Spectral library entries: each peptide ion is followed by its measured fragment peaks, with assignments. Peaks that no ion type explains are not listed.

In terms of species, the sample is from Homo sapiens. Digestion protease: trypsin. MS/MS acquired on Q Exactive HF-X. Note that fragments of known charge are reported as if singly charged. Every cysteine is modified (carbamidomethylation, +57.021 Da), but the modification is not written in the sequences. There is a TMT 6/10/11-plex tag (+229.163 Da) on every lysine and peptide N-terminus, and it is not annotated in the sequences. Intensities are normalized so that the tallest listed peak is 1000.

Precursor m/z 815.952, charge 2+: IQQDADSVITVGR
<pre>
112.087; 24 <immonium R-NH3>
158.092; 32 <y1-NH3>
173.129; 18 <int(TV-CO)>
175.119; 120 <y1>
197.129; 11 <int(IT-H2O)>
201.123; 13 <int(TV)>
215.114; 41 <y2-NH3>
215.139; 14 <int(IT)>
230.170; 395 <whole tag>
232.141; 50 <y2>
314.182; 22 <y3-NH3>
315.259; 166 <a1>
331.209; 34 <y3>
343.254; 186 <b1>
415.231; 16 <y4-NH3>
432.256; 51 <y4>
443.318; 15 <a2>
471.313; 111 <b2>
545.341; 31 <y5>
571.376; 13 <a3>
599.372; 38 <b3>
644.409; 14 <y6>
713.433; 11 <y7-H2O>
714.399; 128 <b4>
731.441; 288 <y7>
785.431; 20 <b5>
806.947; 35 <prec-H2O^2>
846.468; 24 <y8>
900.463; 140 <b6>
917.505; 166 <y9>
969.483; 75 <b7-H2O>
987.495; 129 <b7>
1032.532; 59 <y10>
1058.567; 18 <a8>
1068.553; 60 <b8-H2O>
1086.564; 95 <b8>
1143.564; 17 <y11-NH3>
1160.590; 49 <y11>
1199.648; 40 <b9>
1270.639; 31 <y12-H2O>
1271.624; 47 <y12-NH3>
1282.686; 18 <b10-H2O>
1288.649; 105 <y12>
1300.694; 13 <b10>
1630.898; 1000 <prec>
</pre>
Confidence: firm

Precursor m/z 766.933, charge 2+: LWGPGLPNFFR
<pre>
112.087; 34 <immonium R-NH3>
120.081; 471 <immonium F>
158.092; 62 <y1-NH3>
159.092; 48 <immonium W>
175.119; 334 <y1>
212.103; 160 <int(GPG)>
230.170; 1000 <whole tag>
305.161; 42 <y2-NH3>
315.259; 312 <a1>
322.187; 40 <y2>
343.254; 495 <b1>
359.171; 105 <int(PNF)>
501.339; 46 <a2>
529.333; 147 <b2>
566.272; 23 <y4-NH3>
586.349; 144 <b3>
663.325; 122 <y5-NH3>
680.351; 124 <y5>
740.429; 175 <b5>
825.519; 105 <a6>
853.512; 191 <b6>
930.483; 30 <y8-NH3>
947.509; 134 <y8>
987.505; 45 <y9-NH3>
1004.531; 277 <y9>
1064.607; 30 <b8>
1190.610; 348 <y10>
1532.856; 647 <prec>
</pre>
Confidence: firm

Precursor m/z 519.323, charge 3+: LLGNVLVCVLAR
<pre>
112.087; 14 <immonium R-NH3>
133.043; 42 <immonium C(cam)>
158.092; 35 <y1-NH3>
172.072; 27 <int(GN)>
175.119; 193 <y1>
185.128; 20 <int(LA)>
185.165; 45 <int(VL-CO)>
213.160; 25 <int(VL)>
229.130; 54 <y2-NH3>
230.170; 44 <whole tag>
232.112; 117 <int(VC-CO)>
246.156; 60 <y2>
260.106; 181 <int(VC)>
309.674; 17 <y5^2>
315.259; 35 <a1>
342.213; 50 <y3-NH3>
343.254; 112 <b1>
359.174; 65 <int(VCV)>
359.240; 103 <y3>
373.190; 73 <int(LVC)>
444.227; 14 <int(CVLA)>
456.338; 126 <b2>
458.309; 141 <y4>
472.259; 20 <int(VLVC)>
513.360; 158 <b3>
599.407; 152 <a4>
601.312; 20 <y5-NH3>
618.339; 501 <y5>
627.403; 1000 <b4>
698.476; 193 <a5>
717.407; 476 <y6>
726.471; 490 <b5>
811.557; 11 <a6>
822.529; 11 <b6-NH3>
830.491; 148 <y7>
839.556; 119 <b6>
938.625; 11 <b7>
</pre>
Confidence: firm

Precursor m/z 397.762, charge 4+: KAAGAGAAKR
<pre>
112.087; 89 <immonium R-NH3>
157.108; 24 <y1-H2O>
158.092; 107 <y1-NH3>
175.119; 535 <y1>
200.103; 25 <int(AAG)>
230.170; 1000 <whole tag>
294.218; 40 <b1^2>
365.255; 63 <b3^2>
366.240; 27 <y5^2>
501.306; 69 <y9^2>
515.351; 56 <y2-NH3>
559.433; 233 <a1>
586.387; 32 <y3-NH3>
630.471; 68 <a2>
658.464; 43 <b2>
701.507; 48 <a3>
714.445; 26 <y5-NH3>
786.524; 159 <b4>
802.508; 30 <y6>
829.566; 139 <a5>
857.560; 119 <b5>
914.582; 233 <b6>
930.565; 54 <y8>
957.626; 88 <a7>
985.619; 107 <b7>
</pre>
Confidence: firm